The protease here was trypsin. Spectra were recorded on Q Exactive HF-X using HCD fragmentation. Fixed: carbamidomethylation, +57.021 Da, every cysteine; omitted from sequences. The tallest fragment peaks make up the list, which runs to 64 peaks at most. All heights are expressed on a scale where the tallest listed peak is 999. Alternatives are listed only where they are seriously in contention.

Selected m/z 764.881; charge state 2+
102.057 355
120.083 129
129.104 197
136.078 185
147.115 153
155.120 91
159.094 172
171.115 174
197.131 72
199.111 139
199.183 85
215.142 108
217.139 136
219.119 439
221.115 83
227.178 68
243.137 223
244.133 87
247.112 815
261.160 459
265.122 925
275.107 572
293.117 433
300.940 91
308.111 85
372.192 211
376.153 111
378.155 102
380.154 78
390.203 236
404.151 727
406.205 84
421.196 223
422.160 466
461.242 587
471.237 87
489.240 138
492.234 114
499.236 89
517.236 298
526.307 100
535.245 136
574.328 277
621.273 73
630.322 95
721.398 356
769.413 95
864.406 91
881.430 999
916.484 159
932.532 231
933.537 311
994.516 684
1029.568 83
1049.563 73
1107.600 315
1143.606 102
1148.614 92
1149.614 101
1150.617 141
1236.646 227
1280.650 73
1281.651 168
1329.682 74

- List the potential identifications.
  #1 EYELLCFLAENK	confident

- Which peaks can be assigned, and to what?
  [(147.115, "y1"), (261.160, "y2"), (390.203, "y3"), (461.242, "y4"), (574.328, "y5"), (721.398, "y6"), (881.430, "y7"), (994.516, "y8"), (1107.600, "y9"), (1236.646, "y10"), (293.117, "b2"), (422.160, "b3"), (535.245, "b4"), (129.104, "y1-H2O"), (244.133, "y2-NH3"), (372.192, "y3-H2O"), (864.406, "y7-NH3"), (275.107, "b2-H2O"), (404.151, "b3-H2O"), (517.236, "b4-H2O"), (630.322, "b5-H2O"), (102.057, "a1"), (265.122, "a2"), (199.183, "int. LL-CO"), (215.142, "int. EL-CO"), (227.178, "int. LL"), (243.137, "int. EL"), (308.111, "int. CF"), (406.205, "int. YEL"), (421.196, "int. LCF"), (492.234, "int. CFLA"), (120.083, "immonium F"), (136.078, "immonium Y")]

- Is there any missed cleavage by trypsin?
  Zero.

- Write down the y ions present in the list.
  y1, y2, y3, y4, y5, y6, y7, y8, y9 and y10.

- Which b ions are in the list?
  b2, b3 and b4.